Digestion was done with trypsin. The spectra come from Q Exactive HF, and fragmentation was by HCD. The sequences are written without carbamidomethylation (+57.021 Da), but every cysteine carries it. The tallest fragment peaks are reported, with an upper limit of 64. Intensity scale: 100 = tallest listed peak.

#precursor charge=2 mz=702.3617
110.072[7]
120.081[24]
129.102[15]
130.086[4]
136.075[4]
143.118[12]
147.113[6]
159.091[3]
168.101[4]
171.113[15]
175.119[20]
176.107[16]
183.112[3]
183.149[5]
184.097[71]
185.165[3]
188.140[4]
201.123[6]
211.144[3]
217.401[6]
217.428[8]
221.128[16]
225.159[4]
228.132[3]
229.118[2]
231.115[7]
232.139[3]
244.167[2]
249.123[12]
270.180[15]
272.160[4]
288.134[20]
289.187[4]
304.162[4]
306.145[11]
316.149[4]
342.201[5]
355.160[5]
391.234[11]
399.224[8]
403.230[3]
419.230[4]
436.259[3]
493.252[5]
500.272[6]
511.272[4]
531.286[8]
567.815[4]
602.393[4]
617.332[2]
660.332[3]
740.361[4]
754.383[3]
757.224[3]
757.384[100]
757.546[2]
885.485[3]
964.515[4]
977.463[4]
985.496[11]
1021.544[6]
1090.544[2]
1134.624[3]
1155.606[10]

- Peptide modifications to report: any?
  Yes, as follows: succinylation on K5.

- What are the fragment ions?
  175.119: y1 +R | 304.162: y2 +E | 403.230: y3 +V | 531.286: y4 +Q | 660.332: y5 +E | 757.384: y6 +P | 985.496: y7 +K(+100.02) | 493.252: y7++ | 1155.606: y9 +GL | 249.123: b2 +FT | 306.145: b3 +G | 419.230: b4 +L | 740.361: y6-NH3 | 231.115: b2-H2O | 288.134: b3-H2O | 221.128: a2 | 391.234: a4 | 143.118: int(GL-CO) | 171.113: int(GL) | 201.123: int(VE-CO) | 228.132: int(QV) | 229.118: int(VE) | 272.160: int(TGL) | 342.201: int(LK(+100.02)) | 355.160: int(PEQ) | 399.224: int(GLK(+100.02)) | 500.272: int(TGLK(+100.02)) | 120.081: immonium F

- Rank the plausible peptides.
  FTGLK(+100.02)PEQVER
Certainty: 90%
Alternatives: none close

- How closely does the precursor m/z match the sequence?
  Referenced to the computed m/z of 702.3619, the error is -0.3 ppm.

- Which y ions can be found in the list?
  y1, y2, y3, y4, y5, y6, y7 and y9.